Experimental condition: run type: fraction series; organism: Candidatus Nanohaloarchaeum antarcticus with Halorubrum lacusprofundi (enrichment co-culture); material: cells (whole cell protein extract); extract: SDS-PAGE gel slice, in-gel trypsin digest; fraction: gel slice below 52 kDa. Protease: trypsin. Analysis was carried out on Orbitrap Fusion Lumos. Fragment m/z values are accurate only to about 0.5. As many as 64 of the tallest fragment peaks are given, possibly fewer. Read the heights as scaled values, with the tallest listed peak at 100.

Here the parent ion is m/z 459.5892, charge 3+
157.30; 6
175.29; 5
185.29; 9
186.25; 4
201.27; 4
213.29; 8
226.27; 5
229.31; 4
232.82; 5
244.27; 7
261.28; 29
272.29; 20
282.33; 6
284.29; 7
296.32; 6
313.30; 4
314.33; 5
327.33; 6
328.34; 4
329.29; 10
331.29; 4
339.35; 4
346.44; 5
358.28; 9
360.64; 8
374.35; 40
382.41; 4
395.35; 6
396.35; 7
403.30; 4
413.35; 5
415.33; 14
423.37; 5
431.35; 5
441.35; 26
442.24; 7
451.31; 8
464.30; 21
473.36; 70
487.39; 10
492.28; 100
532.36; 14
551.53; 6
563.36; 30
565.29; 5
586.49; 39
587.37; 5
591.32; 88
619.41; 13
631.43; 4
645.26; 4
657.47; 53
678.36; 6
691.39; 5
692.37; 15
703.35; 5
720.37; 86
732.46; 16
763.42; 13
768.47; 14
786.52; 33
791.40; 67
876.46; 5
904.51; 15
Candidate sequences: {"RN[+0.9840]GYVEAIVLNK": 0.95}
Modified residues: deamidation on N2
Calculated mass: 1375.7460 Da
Fragment matches:
157.30; 6 "unknown"
175.29; 5 "unknown"
185.29; 9 "unknown"
186.25; 4 "unknown"
201.27; 4 "unknown"
213.29; 8 "unknown"
226.27; 5 "unknown"
229.31; 4 "unknown"
232.82; 5 "unknown"
244.27; 7 "unknown"
261.28; 29 "y2"
272.29; 20 "b2"
282.33; 6 "unknown"
284.29; 7 "unknown"
296.32; 6 "unknown"
313.30; 4 "unknown"
314.33; 5 "unknown"
327.33; 6 "unknown"
328.34; 4 "unknown"
329.29; 10 "b3 or y6++"
331.29; 4 "unknown"
339.35; 4 "unknown"
346.44; 5 "unknown"
358.28; 9 "unknown"
360.64; 8 "unknown"
374.35; 40 "y3"
382.41; 4 "unknown"
395.35; 6 "unknown"
396.35; 7 "b7++"
403.30; 4 "unknown"
413.35; 5 "unknown"
415.33; 14 "unknown"
423.37; 5 "unknown"
431.35; 5 "unknown"
441.35; 26 "unknown"
442.24; 7 "unknown"
451.31; 8 "unknown"
464.30; 21 "a4"
473.36; 70 "y4"
487.39; 10 "unknown"
492.28; 100 "b4"
532.36; 14 "unknown"
551.53; 6 "unknown"
563.36; 30 "a5"
565.29; 5 "unknown"
586.49; 39 "y5"
587.37; 5 "y5 13C"
591.32; 88 "b5"
619.41; 13 "unknown"
631.43; 4 "unknown"
645.26; 4 "unknown"
657.47; 53 "y6"
678.36; 6 "unknown"
691.39; 5 "unknown"
692.37; 15 "unknown"
703.35; 5 "b6-NH3"
720.37; 86 "b6"
732.46; 16 "unknown"
763.42; 13 "unknown"
768.47; 14 "y7-H2O"
786.52; 33 "y7"
791.40; 67 "b7"
876.46; 5 "unknown"
904.51; 15 "b8"